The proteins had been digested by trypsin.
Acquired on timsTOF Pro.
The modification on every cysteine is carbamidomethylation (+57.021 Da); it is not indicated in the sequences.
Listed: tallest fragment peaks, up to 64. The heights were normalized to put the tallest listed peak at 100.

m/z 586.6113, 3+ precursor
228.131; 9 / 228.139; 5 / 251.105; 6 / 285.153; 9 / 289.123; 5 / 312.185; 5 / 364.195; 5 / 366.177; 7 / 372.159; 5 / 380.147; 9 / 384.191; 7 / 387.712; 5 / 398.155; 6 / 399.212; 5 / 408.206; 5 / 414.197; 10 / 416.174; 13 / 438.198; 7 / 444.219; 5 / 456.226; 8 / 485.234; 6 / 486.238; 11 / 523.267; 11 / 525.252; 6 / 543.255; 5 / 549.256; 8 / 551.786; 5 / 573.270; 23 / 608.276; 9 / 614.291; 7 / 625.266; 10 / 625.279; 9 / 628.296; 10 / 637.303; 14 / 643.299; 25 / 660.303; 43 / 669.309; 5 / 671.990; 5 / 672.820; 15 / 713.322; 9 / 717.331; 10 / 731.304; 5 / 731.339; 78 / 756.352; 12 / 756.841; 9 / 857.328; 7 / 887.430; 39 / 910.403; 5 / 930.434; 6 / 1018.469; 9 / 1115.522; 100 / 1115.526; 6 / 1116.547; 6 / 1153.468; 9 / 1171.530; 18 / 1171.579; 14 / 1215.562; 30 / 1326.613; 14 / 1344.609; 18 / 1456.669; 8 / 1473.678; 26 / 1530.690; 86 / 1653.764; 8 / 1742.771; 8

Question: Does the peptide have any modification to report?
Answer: None to report.

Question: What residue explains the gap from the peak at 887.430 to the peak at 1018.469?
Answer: The gap comes to 131.039. The residue that fits is methionine (M), residue mass 131.040.

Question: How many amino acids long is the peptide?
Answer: Residues: 18.

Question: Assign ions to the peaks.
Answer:
m/z 1530.690: y16
m/z 731.339: y7
m/z 660.303: y6
m/z 887.430: y9
m/z 1473.678: y15
m/z 643.299: b7
m/z 573.270: y5
m/z 1344.609: y14
m/z 672.820: y14++
m/z 637.303: y13++
m/z 1326.613: y14-H2O
m/z 486.238: y4
m/z 628.296: y13-H2O++
m/z 414.197: b4
m/z 1018.469: y10
m/z 228.131: b2
m/z 713.322: y7-H2O
m/z 756.841: y16-H2O++
m/z 285.153: b3
m/z 1456.669: y15-NH3
m/z 456.226: internal PMGVA
m/z 549.256: y11-H2O++
m/z 366.177: y7++
m/z 1115.526: y11
m/z 485.234: b5
m/z 444.219: y9++
m/z 910.403: b10-H2O
m/z 399.212: y3
m/z 543.255: internal PMGVAS

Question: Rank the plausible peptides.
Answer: NLGEAGTPMGVASSSSHR
Estimated confidence: 0.99

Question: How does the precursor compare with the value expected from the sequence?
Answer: Theoretical m/z 586.6127; mass error -2.4 ppm.

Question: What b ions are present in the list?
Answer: b2, b3, b4, b5 and b7.